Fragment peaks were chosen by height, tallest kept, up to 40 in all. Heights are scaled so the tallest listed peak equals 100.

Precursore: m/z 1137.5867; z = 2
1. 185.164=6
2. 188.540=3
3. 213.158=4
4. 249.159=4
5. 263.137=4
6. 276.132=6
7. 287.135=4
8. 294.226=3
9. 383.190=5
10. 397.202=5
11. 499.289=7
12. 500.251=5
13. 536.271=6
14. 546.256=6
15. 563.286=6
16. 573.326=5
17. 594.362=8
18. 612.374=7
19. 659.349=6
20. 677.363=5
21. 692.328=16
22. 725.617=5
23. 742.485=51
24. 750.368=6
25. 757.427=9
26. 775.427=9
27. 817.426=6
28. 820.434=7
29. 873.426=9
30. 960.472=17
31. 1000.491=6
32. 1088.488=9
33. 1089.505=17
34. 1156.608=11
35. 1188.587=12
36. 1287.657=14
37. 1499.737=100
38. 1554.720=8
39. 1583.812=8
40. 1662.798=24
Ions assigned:
185.164: a2
213.158: b2
287.135: internal-QGT
499.289: b5
573.326: y6
594.362: b6-H2O
612.374: b6
750.368: y16^2
757.427: b7-H2O
775.427: b7
873.426: y10
960.472: y11
1089.505: y12
1188.587: y13
1287.657: y14
1499.737: y16
1662.798: y17
Top candidate: LVQGTLYPDVVESGGGEGAANIK
Confidence: 90%
Other candidates: n/a
Elemental formula: C99H160N26O35 | Theoretical neutral mass: 2273.1539 Da | Bond coverage: 10 of 22 | Cleavage: one end was not made by the enzyme | Order taken from the database: L1-V2, Q3-T5, P8-D9, G14-E17, G18-K23

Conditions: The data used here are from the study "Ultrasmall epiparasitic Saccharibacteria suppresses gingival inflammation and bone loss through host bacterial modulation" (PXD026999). This sample is of Schaalia odontolytica origin. Sample details: material: cell wall; medium: brain heart infusion (BHI) broth; time: 24 h growth; extract: mutanolysin-released cell wall proteins. Enzyme: trypsin. Instrument of acquisition: Orbitrap Fusion.